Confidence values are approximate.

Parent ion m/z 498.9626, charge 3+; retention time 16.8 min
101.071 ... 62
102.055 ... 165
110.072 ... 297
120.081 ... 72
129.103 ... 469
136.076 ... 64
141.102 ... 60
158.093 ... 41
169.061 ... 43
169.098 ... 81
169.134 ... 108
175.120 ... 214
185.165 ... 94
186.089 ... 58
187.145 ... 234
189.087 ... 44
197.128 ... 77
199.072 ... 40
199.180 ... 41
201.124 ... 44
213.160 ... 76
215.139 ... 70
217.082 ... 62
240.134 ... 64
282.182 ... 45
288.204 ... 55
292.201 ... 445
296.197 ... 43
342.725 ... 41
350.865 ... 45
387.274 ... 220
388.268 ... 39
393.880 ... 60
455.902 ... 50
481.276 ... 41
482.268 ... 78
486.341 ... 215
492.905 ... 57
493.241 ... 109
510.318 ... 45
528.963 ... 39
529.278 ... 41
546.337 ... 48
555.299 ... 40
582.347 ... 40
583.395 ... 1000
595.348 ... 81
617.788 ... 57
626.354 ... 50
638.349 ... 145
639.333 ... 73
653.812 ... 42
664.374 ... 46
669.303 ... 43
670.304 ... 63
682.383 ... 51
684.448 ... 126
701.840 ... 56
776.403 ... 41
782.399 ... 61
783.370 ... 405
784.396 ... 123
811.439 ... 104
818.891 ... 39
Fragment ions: y5 (583.40) | y5++ (292.20) | y3 (387.27) | y4 (486.34) | y1 (175.12) | imm E (102.06) | y6 (684.45) | PV-CO internal (169.13) | b8 (811.44) | VI-CO internal (185.17) | PA internal (169.10) | b5 (482.27) | PV internal (197.13) | VI internal (213.16) | SE internal (217.08) | imm Q (101.07) | PA-CO internal (141.10) | b2 (186.09) | y2 (288.20) | b7 (682.38) | b7-H2O (664.37) | PAL internal (282.18) | SE-CO internal (189.09) | LS internal (201.12) | PVV internal (296.20) | b2-NH3 (169.06) | y6++ (342.73) | a2 (158.09) | SE-H2O internal (199.07) | y11-H2O++ (582.35)
Suggested sequence: GQKPALSETPVVIR, confident, 99%
Chemical formula: C66H115N19O20; Intensity explained: 54%; Protein: 4TM region of DNA translocase FtsK/SpoIIIE (DEACI_0382, A0A8S0XZI9)

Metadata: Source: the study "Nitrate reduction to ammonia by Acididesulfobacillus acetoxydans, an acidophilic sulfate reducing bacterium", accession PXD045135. Species of origin: Acididesulfobacillus acetoxydans. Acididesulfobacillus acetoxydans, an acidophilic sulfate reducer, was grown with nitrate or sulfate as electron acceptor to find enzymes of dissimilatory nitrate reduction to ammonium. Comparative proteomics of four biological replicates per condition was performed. The sample: strain: DSM 29876; material: cells; medium: anoxic basal medium with glycerol and yeast extract; time: mid-exponential phase; treatment: sulfate as electron acceptor (20 mM sulfate). The proteins were cleaved with trypsin. Mass spectrometer: Orbitrap Exploris 480. Fragmentation method: HCD.